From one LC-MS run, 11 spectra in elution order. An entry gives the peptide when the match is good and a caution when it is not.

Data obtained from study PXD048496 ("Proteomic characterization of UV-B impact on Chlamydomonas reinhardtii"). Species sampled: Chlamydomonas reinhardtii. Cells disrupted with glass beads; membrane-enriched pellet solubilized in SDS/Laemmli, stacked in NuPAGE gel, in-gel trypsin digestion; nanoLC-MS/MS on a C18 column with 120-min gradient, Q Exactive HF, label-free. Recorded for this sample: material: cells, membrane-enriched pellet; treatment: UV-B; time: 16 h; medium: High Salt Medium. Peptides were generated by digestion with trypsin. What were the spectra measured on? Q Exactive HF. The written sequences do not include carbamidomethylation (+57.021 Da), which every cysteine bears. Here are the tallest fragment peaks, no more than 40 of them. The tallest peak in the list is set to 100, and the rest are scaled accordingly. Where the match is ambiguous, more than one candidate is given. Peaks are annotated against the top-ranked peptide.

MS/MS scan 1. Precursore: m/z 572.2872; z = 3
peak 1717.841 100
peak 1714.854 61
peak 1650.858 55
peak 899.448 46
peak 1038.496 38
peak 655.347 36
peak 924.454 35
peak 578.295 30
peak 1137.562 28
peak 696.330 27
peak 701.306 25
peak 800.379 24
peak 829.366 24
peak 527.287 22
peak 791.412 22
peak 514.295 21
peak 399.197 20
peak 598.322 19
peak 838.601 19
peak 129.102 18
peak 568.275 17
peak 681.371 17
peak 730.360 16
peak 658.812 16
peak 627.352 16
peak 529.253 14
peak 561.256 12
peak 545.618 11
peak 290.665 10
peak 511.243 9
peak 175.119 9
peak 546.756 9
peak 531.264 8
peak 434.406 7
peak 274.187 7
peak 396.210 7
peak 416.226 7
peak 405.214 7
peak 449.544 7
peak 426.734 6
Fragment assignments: 578.295 -> y5+ | 791.412 -> y7+ +NV | 396.210 -> y7++ | 399.197 -> b3+ +(fo)-RVD | 527.287 -> b4+ +K | 598.322 -> b5+ +A | 655.347 -> b6+ +G | 405.214 -> b8++ +PG | 924.454 -> b9+ +D | 1038.496 -> b10+ +N | 1137.562 -> b11+ +V | 129.102 -> y1-H2O+ | 514.295 -> y5-CH4SO+ | 290.665 -> b5-H2O++ | 511.243 -> b10-NH3++ | 627.352 -> a6+ | 1714.854 -> precursor+
Likeliest peptide: (fo)-RVDKAGPGDNVGM(ox)NIK
How sure: 0.85
Could also be: none
Bond coverage: 8 of 15; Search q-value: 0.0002

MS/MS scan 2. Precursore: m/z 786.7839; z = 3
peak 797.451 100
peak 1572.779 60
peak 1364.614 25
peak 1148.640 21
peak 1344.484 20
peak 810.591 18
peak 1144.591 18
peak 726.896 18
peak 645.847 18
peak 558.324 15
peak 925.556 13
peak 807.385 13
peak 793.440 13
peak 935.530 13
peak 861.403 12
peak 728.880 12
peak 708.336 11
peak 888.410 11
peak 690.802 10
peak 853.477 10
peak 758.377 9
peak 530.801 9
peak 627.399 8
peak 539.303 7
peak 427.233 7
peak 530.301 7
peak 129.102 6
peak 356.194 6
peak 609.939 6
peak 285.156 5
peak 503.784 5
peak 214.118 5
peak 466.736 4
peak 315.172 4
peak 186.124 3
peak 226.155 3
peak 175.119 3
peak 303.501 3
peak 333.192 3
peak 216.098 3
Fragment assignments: 558.324 -> y6+ | 797.451 -> y9+ +PAA | 925.556 -> y10+ +K | 853.477 -> y20++ | 214.118 -> b3+ +AAA | 285.156 -> b4+ +A | 356.194 -> b5+ +A | 427.233 -> b6+ +A | 503.784 -> b12++ | 539.303 -> b13++ +A | 1148.640 -> b14+ +A | 129.102 -> y1-H2O+ | 530.301 -> b13-H2O++ | 530.801 -> b13-NH3++ | 186.124 -> a3+
Likeliest peptide: AAAAAAPKPVASAAAAAAKPAAPSGGIK picked at isotope +1
How sure: 0.90
Could also be: none
Bond coverage: 11 of 27; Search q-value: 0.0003; Taxon: Chlamydomonas reinhardtii

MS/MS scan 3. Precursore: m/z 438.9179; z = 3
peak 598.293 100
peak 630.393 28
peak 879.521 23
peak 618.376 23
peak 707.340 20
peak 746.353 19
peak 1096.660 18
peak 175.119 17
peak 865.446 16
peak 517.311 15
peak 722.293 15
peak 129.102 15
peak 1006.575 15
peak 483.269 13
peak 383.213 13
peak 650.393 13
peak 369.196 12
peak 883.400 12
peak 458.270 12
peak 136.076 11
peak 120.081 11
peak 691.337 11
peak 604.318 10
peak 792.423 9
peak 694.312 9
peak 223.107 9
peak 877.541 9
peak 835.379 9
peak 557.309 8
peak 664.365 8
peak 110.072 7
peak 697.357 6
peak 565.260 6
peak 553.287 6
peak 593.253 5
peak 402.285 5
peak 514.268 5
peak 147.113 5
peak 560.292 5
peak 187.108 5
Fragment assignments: 147.113 -> y1+ +K | 618.376 -> y5+ | 483.269 -> b4+ | 598.293 -> b5+ +D | 697.357 -> b6+ +V | 129.102 -> y1-H2O+
Likeliest peptide: (fo)-LRANDVTELKK
How sure: 0.35
Could also be: none

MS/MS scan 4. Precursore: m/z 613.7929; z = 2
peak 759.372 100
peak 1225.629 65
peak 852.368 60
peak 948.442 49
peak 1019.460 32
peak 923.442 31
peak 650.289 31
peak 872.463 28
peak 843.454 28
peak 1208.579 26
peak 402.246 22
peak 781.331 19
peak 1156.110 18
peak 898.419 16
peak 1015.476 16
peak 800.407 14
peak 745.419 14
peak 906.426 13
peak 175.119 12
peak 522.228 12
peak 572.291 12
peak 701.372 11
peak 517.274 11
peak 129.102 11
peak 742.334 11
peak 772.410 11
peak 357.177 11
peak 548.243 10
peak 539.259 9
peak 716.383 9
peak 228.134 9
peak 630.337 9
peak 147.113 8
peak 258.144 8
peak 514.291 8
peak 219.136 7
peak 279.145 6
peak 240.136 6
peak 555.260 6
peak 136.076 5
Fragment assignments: 147.113 -> y1+ +K | 948.442 -> y9+ | 279.145 -> b2+ +(fo)-LH | 522.228 -> b5+ +GAD | 650.289 -> b6+ +Q | 781.331 -> b7+ +M | 852.368 -> b8+ +A | 129.102 -> y1-H2O+ | 258.144 -> y2-H2O+
Likeliest peptide: (fo)-LHGADQMAVEK
How sure: 0.85
Could also be: none
Bond coverage: 6 of 10; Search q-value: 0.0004; Taxon: Chlamydomonas reinhardtii

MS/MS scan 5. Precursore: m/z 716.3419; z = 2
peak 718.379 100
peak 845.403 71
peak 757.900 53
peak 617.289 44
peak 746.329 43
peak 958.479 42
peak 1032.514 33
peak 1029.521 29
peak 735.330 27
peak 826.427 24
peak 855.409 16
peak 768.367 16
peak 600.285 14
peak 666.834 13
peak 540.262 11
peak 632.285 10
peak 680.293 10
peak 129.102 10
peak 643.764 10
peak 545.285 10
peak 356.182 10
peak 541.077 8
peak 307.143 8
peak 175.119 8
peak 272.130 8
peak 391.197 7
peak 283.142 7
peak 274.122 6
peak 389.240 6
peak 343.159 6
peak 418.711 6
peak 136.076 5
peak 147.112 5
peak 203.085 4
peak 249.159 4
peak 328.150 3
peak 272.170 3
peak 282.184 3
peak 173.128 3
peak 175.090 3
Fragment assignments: 147.112 -> y1+ +K | 617.289 -> y7+ | 746.329 -> y8+ +E | 845.403 -> y9+ +V | 958.479 -> y10+ +I | 1029.521 -> y11+ +A | 203.085 -> b2+ +MA | 274.122 -> b3+ +A | 129.102 -> y1-H2O+ | 175.090 -> a2+ | 343.159 -> AAEA internal
Likeliest peptide: MAAEAIVEGSAN(-nh3)GTK
How sure: 0.70
Could also be: none

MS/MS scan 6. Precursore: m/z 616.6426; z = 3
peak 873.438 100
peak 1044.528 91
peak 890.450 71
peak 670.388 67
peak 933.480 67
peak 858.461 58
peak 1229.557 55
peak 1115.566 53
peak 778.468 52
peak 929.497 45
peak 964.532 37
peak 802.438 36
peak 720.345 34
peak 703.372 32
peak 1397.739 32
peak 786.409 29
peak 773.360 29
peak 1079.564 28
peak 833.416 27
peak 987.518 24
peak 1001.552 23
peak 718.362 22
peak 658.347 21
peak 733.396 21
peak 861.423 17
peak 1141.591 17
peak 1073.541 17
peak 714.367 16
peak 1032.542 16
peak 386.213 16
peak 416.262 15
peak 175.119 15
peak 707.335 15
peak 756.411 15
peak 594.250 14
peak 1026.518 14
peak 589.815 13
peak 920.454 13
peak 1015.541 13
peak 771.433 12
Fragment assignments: 175.119 -> y1+ +R | 658.347 -> y5+ | 987.518 -> y8+ +LTD | 1044.528 -> y9+ +G | 1141.591 -> y10+ +P | 594.250 -> b5+ | 707.335 -> b6+ +L | 861.423 -> b8+ +PG | 1026.518 -> y9-H2O+ | 833.416 -> a8+
Likeliest peptide: KGEQELPGLTDEEKPR + a sodium ion in place of a proton (+21.982 Da) (site open)
How sure: 0.40
Could also be: none

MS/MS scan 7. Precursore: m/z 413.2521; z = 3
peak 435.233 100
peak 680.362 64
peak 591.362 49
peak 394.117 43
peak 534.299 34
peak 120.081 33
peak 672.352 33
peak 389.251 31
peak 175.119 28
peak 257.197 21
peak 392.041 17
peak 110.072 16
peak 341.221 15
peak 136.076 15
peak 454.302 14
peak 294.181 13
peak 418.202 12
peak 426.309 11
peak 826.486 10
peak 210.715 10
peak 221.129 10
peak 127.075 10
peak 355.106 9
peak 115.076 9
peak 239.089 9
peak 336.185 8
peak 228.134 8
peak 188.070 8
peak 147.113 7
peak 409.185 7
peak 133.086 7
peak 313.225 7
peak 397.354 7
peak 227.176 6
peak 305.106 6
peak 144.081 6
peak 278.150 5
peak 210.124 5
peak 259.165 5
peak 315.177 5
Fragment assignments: 175.119 -> y1+ +R | 435.233 -> y3+ +PY | 534.299 -> y4+ +V | 336.185 -> y5++ +H | 228.134 -> b2+ +(fo)-KA | 341.221 -> b3+ +I | 454.302 -> b4+ +I | 210.124 -> b2-H2O+ | 313.225 -> a3+ | 426.309 -> a4+ | 110.072 -> imm. H | 136.076 -> imm. Y
Likeliest peptide: (fo)-KAIIIHVPYR
How sure: 0.85
Could also be: none
Bond coverage: 7 of 9; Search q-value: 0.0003; Taxon: Chlamydomonas reinhardtii

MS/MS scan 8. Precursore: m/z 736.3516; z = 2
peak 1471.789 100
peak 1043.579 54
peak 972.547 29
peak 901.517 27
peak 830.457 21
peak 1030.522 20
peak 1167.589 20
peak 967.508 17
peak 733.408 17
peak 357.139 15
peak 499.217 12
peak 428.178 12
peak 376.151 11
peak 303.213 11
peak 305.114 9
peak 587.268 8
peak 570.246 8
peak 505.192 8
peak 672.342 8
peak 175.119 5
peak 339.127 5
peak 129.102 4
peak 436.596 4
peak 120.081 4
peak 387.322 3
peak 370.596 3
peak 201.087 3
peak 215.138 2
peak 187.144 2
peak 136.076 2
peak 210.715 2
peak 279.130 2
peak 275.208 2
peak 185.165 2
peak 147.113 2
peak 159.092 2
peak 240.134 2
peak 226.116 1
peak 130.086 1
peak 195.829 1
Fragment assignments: 147.113 -> y1+ +K | 275.208 -> y2+ +K | 733.408 -> y6+ | 967.508 -> y8+ +AY | 1167.589 -> y10+ +AE | 305.114 -> b2+ +(fo)-EF | 376.151 -> b3+ +A | 505.192 -> b4+ +E | 129.102 -> y1-H2O+ | 130.086 -> y1-NH3+ | 120.081 -> imm. F | 136.076 -> imm. Y
Likeliest peptide: (fo)-EFAEAYTEVEKK
How sure: 0.90
Could also be: none
Bond coverage: 6 of 11; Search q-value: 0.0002

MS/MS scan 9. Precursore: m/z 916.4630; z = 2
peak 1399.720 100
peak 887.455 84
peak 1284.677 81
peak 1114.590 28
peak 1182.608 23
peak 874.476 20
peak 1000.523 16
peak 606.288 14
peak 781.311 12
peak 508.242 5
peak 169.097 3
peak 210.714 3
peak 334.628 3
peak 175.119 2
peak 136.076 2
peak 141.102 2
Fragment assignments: 175.119 -> y1+ +R | 606.288 -> y6+ | 887.455 -> y9+ +PAI | 1000.523 -> y10+ +L | 1114.590 -> y11+ +N | 1284.677 -> y13+ +GL | 1399.720 -> y14+ +N(deam) | 169.097 -> b2+ +AP | 141.102 -> a2+ | 136.076 -> imm. Y
Likeliest peptide: APYTN(deam)GLNLPAIGSATDR
How sure: 0.90
Could also be: none
Bond coverage: 8 of 17; Taxon: Chlamydomonas reinhardtii

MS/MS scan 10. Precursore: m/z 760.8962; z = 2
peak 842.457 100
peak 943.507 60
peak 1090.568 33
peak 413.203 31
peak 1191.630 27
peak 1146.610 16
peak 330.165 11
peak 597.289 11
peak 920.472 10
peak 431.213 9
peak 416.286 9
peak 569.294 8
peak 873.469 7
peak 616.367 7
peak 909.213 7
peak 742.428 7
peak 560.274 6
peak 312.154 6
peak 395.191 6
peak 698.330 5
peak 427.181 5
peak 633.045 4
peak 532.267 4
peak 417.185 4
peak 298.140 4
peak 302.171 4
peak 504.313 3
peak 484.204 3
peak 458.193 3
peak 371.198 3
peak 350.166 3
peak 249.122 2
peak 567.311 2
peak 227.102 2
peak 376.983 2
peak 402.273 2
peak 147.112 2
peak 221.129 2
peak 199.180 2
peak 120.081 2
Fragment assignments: 147.112 -> y1+ +K | 416.286 -> y4+ +GLV | 616.367 -> y6+ +AE | 842.457 -> y8+ +PE | 943.507 -> y9+ +T | 1090.568 -> y10+ +F | 1191.630 -> y11+ +T | 330.165 -> b3+ +(fo)-STL | 431.213 -> b4+ +T | 312.154 -> b3-H2O+ | 413.203 -> b4-H2O+ | 560.274 -> b5-H2O+ | 302.171 -> a3+ | 221.129 -> TF-CO internal | 227.102 -> PE internal | 249.122 -> TF internal | 298.140 -> PEA internal | 427.181 -> PEAE internal | 484.204 -> PEAEG internal | 597.289 -> PEAEGL internal | 120.081 -> imm. F
Likeliest peptide: (fo)-STLTFTPEAEGLVK
How sure: 0.85
Could also be: none
Bond coverage: 7 of 13; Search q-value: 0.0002; Taxon: Chlamydomonas reinhardtii

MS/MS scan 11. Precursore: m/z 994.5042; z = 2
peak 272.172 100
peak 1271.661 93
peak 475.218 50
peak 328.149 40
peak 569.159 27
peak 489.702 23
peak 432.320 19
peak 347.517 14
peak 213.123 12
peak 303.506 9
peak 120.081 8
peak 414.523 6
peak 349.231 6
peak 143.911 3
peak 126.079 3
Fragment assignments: 272.172 -> y2+ +PR | 1271.661 -> y11+ | 213.123 -> b2+ +(fo)-LA | 328.149 -> b3+ +D | 475.218 -> b4+ +F | 120.081 -> imm. F
Likeliest peptide: (fo)-LADFLEPELITAPYDPR
How sure: 0.40
Could also be: none